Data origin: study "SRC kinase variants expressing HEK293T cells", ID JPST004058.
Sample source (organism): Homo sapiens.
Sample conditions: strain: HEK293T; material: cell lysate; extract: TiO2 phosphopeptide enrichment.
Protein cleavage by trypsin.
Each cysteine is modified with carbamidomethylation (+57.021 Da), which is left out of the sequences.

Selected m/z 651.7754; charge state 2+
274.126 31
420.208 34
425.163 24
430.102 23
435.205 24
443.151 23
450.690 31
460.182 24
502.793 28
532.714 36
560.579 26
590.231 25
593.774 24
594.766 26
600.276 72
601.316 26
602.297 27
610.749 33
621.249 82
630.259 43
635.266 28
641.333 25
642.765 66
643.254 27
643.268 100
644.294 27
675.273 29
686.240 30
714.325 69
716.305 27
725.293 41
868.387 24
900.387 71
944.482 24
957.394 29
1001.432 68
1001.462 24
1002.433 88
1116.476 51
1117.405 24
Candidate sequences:
1. WDTGENPIY[Phospho]K, 99%
Elemental formula: C56H80N13O21P; Error: +2.5 ppm; Share of listed intensity explained: 40%; Backbone bonds with an ion: 6 of 9; Organism: Homo sapiens; Neutral mass: 1301.536 Da
Peak identities: {"450.690": "y7²⁺", "460.182": "b4", "600.276": "y4", "642.765": "parent-H2O²⁺", "643.254": "parent-NH3²⁺", "643.268": "parent-H2O²⁺ 13C", "686.240": "b6-NH3", "714.325": "y5", "900.387": "y7", "1001.432": "y8", "1116.476": "y9"}